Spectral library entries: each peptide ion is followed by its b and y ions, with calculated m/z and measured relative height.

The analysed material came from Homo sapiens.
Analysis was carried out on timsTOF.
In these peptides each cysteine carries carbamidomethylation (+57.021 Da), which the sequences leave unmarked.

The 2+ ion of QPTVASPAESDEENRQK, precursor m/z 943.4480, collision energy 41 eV
674.358 ... 100.0% [y5]; 881.436 ... 100.0% [b9]; 1302.592 ... 92.1% [y11]; 545.315 ... 82.4% [y4]; 584.304 ... 71.6% [b6]; 1005.460 ... 60.8% [y8]; 1460.661 ... 47.1% [y13]; 426.235 ... 35.3% [b4];
1389.624 ... 30.4% [y12]

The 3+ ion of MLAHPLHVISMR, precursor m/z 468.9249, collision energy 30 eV
952.540 ... 100.0% [y8]; 428.247 ... 84.9% [y7^2]; 371.705 ... 75.2% [y6^2]; 227.118 ... 62.8% [b4^2]; 476.773 ... 60.5% [y8^2]; 545.303 ... 59.2% [y9^2]; 742.403 ... 50.4% [y6]; 580.821 ... 49.1% [y10^2];
605.344 ... 47.2% [y5]; 663.365 ... 46.8% [b6]; 316.169 ... 44.0% [b3]; 393.191 ... 35.3% [y3]; 306.159 ... 28.4% [y2]; 506.276 ... 23.9% [y4]; 1089.599 ... 22.0% [y9]; 453.228 ... 21.6% [b4];
800.424 ... 18.3% [b7]; 855.487 ... 17.9% [y7]

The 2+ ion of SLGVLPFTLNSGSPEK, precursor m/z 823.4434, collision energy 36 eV
470.297 ... 100.0% [b5]; 357.213 ... 79.7% [b4]; 1445.763 ... 67.5% [y14]; 1176.589 ... 65.0% [y11]; 718.337 ... 61.9% [y7]; 714.419 ... 56.3% [b7]; 460.240 ... 50.2% [y4]; 258.145 ... 41.6% [b3];
928.550 ... 36.5% [b9]; 932.468 ... 36.5% [y9]; 1388.742 ... 32.5% [y13]; 831.421 ... 28.4% [y8]; 517.262 ... 26.9% [y5]; 1273.679 ... 26.4% [b13]; 1289.674 ... 26.4% [y12]; 373.208 ... 25.4% [y3];
1079.537 ... 24.4% [y10]; 567.350 ... 22.3% [b6]

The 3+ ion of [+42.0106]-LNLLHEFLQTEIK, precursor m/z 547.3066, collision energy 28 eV
685.888 ... 100.0% [y11^2]; 439.753 ... 88.8% [y7^2]; 572.803 ... 63.3% [y9^2]; 629.346 ... 59.6% [y10^2]; 260.197 ... 54.6% [y2]; 270.145 ... 54.6% [b2]; 731.430 ... 50.3% [y6]; 742.909 ... 45.3% [y12^2];
618.346 ... 36.0% [y5]; 909.483 ... 29.8% [b7]; 878.498 ... 28.6% [y7]; 1007.541 ... 17.4% [y8]; 1144.600 ... 17.4% [y9]; 1257.684 ... 16.1% [y10]

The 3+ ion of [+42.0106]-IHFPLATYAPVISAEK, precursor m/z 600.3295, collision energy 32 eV
547.309 ... 100.0% [y5]; 743.430 ... 56.8% [y7]; 822.451 ... 47.8% [b7]; 646.377 ... 41.7% [y6]; 407.737 ... 29.4% [y8^2]; 372.219 ... 27.9% [y7^2]; 721.403 ... 27.9% [b6]; 489.269 ... 26.6% [y9^2];
537.282 ... 24.5% [b4]; 440.229 ... 20.5% [b3]; 347.193 ... 19.7% [y3]; 293.161 ... 18.4% [b2]; 977.530 ... 17.4% [y9]; 434.225 ... 14.1% [y4]; 1056.551 ... 12.3% [b9]; 650.366 ... 10.0% [b5];
822.443 ... 10.0% [y15^2]; 814.467 ... 8.4% [y8]; 985.514 ... 5.9% [b8]

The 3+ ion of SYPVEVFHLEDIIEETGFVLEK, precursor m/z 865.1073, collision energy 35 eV
658.812 ... 100.0% [b11^2]; 1123.583 ... 97.8% [y19^2]; 251.103 ... 87.0% [b2]; 635.376 ... 76.1% [y5]; 1164.615 ... 76.1% [y10]; 1429.700 ... 68.8% [b12]; 1172.110 ... 68.1% [y20^2]; 582.811 ... 66.7% [y10^2];
715.354 ... 66.7% [b12^2]; 692.398 ... 65.2% [y6]; 348.155 ... 62.3% [b3]; 761.388 ... 60.9% [y13^2]; 1051.531 ... 58.7% [y9]; 480.235 ... 55.8% [b8^2]; 488.308 ... 55.8% [y4]; 900.938 ... 52.2% [b15^2];
793.445 ... 51.5% [y7]; 951.462 ... 51.5% [b16^2]; 836.417 ... 47.8% [b14^2]; 397.226 ... 44.9% [y7^2]; 276.155 ... 41.3% [y2]; 922.488 ... 41.3% [y8]; 1074.049 ... 36.2% [y18^2]; 1316.616 ... 30.4% [b11]

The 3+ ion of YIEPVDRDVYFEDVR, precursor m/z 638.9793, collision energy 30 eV
819.892 ... 100.0% [y13^2]; 274.187 ... 98.5% [y2]; 821.375 ... 79.9% [b13^2]; 755.370 ... 64.8% [y12^2]; 665.325 ... 59.8% [y5]; 544.275 ... 51.3% [b9^2]; 389.214 ... 46.7% [y3]; 518.257 ... 46.2% [y4];
599.796 ... 46.2% [y9^2]; 706.844 ... 45.7% [y11^2]; 277.155 ... 43.7% [b2]; 406.197 ... 42.2% [b3]; 876.434 ... 36.7% [y14^2]; 657.310 ... 31.7% [y10^2]; 494.740 ... 31.2% [b8^2]; 1042.484 ... 30.2% [y8]

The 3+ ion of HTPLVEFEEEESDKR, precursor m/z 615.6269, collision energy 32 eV
763.358 ... 100.0% [y6]; 584.759 ... 74.1% [y9^2]; 446.704 ... 73.1% [y7^2]; 677.362 ... 62.7% [b6]; 412.719 ... 52.2% [b7^2]; 634.315 ... 49.8% [y5]; 505.273 ... 45.3% [y4]; 239.114 ... 43.8% [b2];
418.241 ... 43.3% [y3]; 303.214 ... 42.8% [y2]; 1297.554 ... 39.3% [y10]; 854.407 ... 37.8% [y14^2]; 548.319 ... 36.3% [b5]; 824.430 ... 31.3% [b7]; 953.473 ... 31.3% [b8]; 1396.623 ... 30.8% [y11];
449.251 ... 29.9% [b4]; 892.401 ... 29.9% [y7]; 649.281 ... 27.9% [y10^2]; 1211.558 ... 25.9% [b10]; 803.883 ... 24.9% [y13^2]; 1021.443 ... 23.9% [y8]; 1168.512 ... 19.4% [y9]

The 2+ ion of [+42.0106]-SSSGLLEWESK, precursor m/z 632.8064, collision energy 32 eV
678.309 ... 100.0% [y5]; 1048.531 ... 72.7% [y9]; 549.267 ... 64.0% [y4]; 791.393 ... 59.9% [y6]; 361.135 ... 47.1% [b4]; 902.425 ... 41.9% [b8]; 474.219 ... 40.1% [b5]; 961.499 ... 36.0% [y8];
904.477 ... 23.3% [y7]

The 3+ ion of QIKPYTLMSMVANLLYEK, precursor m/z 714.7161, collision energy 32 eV
439.219 ... 100.0% [y3]; 850.467 ... 99.6% [y7]; 949.535 ... 94.0% [y8]; 540.792 ... 80.8% [y9^2]; 531.786 ... 79.1% [b9^2]; 844.493 ... 61.5% [b7]; 584.308 ... 56.0% [y10^2]; 366.208 ... 53.0% [b6^2];
422.750 ... 52.6% [b7^2]; 646.841 ... 52.6% [b11^2]; 425.737 ... 51.3% [y7^2]; 665.387 ... 49.1% [y5]; 488.270 ... 45.3% [b8^2]; 779.430 ... 41.9% [y6]; 552.303 ... 41.0% [y4]; 998.518 ... 35.0% [b17^2];
1062.565 ... 29.1% [b9]; 852.465 ... 26.9% [b15^2]; 731.409 ... 25.6% [b6]; 1298.648 ... 24.8% [y11]; 1080.576 ... 22.2% [y9]; 1167.608 ... 21.8% [y10]; 630.361 ... 20.5% [b5]; 682.359 ... 19.2% [b12^2];
795.923 ... 17.9% [b14^2]; 1193.606 ... 17.5% [b10]

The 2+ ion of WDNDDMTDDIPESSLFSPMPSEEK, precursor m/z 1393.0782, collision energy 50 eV
817.376 ... 100.0% [y7]; 589.283 ... 92.4% [y5]; 904.408 ... 91.2% [y8]; 1221.436 ... 89.9% [b10]; 1564.720 ... 88.6% [y14]; 646.210 ... 57.0% [b5]

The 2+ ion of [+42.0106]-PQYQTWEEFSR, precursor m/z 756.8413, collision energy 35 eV
431.193 ... 100.0% [b3]; 660.299 ... 97.6% [b5]; 954.432 ... 94.4% [y7]; 667.305 ... 86.5% [y5]; 1245.553 ... 83.3% [y9]; 853.384 ... 74.6% [y6]; 846.378 ... 54.8% [b6]; 268.129 ... 51.6% [b2];
538.262 ... 44.4% [y4]; 975.421 ... 44.4% [b7]; 409.219 ... 42.8% [y3]; 559.251 ... 38.1% [b4]; 262.151 ... 36.5% [y2]; 1373.612 ... 29.4% [y10]; 1082.490 ... 21.4% [y8]

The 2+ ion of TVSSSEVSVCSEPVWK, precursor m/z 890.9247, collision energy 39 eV
658.356 ... 100.0% [y5]; 591.262 ... 44.2% [b6]; 1091.519 ... 43.7% [y9]; 1004.487 ... 40.1% [y8]; 529.313 ... 33.5% [y4]; 745.388 ... 24.9% [y6]; 905.419 ... 24.1% [y7]; 1036.462 ... 23.4% [b10];
333.192 ... 18.3% [y2]; 690.330 ... 15.2% [b7]; 1190.587 ... 14.0% [y10]; 1319.630 ... 13.2% [y11]; 876.431 ... 12.2% [b9]; 462.219 ... 11.7% [b5]; 1406.662 ... 9.9% [y12]; 1252.536 ... 9.4% [b12];
375.187 ... 8.6% [b4]; 1580.726 ... 8.4% [y14]

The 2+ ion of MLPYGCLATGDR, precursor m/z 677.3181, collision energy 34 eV
448.215 ... 100.0% [y4]; 519.252 ... 80.8% [y5]; 1012.452 ... 77.9% [y9]; 1109.504 ... 72.1% [y10]; 792.367 ... 62.5% [y7]; 562.269 ... 57.7% [b5]; 906.421 ... 54.8% [b8]; 347.167 ... 49.0% [y3];
849.388 ... 48.1% [y8]; 632.336 ... 33.6% [y6]